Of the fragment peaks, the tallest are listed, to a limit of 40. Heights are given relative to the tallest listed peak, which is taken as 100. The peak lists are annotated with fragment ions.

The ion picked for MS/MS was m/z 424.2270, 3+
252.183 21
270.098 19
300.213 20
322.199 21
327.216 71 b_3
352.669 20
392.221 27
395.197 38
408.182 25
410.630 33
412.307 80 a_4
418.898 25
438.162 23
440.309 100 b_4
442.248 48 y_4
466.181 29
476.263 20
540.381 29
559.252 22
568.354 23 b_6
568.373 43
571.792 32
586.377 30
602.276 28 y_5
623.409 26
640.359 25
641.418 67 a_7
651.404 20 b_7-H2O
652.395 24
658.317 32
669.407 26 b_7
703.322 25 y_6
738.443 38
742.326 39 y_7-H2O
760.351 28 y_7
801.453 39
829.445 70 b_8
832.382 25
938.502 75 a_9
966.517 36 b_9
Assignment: GRILAGTC[Carbamidomethyl]HSAK (probable, 90%)
Modifications: carbamidomethylation on C8 | Theoretical neutral mass: 1269.6612 Da | Cleavages seen: 7 of 11 | Order not shown by the fragments: G1-I3, S10-K12

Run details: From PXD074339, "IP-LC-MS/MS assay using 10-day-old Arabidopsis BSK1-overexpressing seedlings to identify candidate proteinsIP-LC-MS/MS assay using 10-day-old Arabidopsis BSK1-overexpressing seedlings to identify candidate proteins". The sample comes from Arabidopsis thaliana. enzyme=trypsin. Acquisition details: instrument timsTOF Pro, fragmentation CID.